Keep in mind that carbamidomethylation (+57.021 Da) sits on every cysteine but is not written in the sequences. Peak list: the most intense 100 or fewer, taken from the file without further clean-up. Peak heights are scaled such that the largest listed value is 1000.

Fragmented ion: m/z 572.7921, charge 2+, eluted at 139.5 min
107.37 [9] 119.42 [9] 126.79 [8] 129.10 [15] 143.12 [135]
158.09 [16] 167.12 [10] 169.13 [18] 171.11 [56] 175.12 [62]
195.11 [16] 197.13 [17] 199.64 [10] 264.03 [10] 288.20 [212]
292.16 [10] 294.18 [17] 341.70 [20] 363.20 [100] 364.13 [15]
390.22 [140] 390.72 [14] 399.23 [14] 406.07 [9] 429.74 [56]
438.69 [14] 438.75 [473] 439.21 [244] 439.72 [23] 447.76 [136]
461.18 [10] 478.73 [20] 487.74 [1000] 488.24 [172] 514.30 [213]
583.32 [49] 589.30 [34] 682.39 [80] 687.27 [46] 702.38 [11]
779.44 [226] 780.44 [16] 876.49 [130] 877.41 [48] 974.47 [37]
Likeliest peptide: AVPPVS[Phospho]PELR
Probability: 0.99
Elemental formula: C48H82N13O17P; Calculated mass: 1143.5689 Da; Precursor error: +0.6 ppm; Bond coverage: 5 of 9; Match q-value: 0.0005
Explained peaks: 487.74 [y8++], 438.75 [y8-H3PO4++], 439.21 [y7++], 779.44 [y7-H3PO4], 514.30 [y4], 288.20 [y2], 488.24 [y8++ 13C], 390.22 [y7-H3PO4++], 143.12 [a2], 876.49 [y8-H3PO4], 682.39 [y6-H3PO4], 175.12 [y1], 171.11 [b2], 583.32 [y5-H3PO4], 877.41 [y7], 687.27 [int(PPVS[Phospho]PE)], 974.47 [y8], 341.70 [y6-H3PO4++], 478.73 [y8-H2O++], 169.13 [int(VP-CO)], 294.18 [int(VPP)], 197.13 [int(VP)], 780.44 [y7-H3PO4 13C], 195.11 [int(PP)], 158.09 [y1-NH3], 364.13 [int(PVS[Phospho])], 390.72 [y7-H3PO4++ 13C], 461.18 [int(PPVS[Phospho])], 167.12 [int(PP-CO)], 292.16 [y5-H3PO4++]

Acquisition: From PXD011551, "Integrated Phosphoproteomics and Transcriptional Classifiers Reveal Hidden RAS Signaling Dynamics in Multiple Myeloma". Species: Homo sapiens. Protein digestion was performed with trypsin. The mass spectrometer used was Q Exactive Plus, with HCD as the fragmentation method.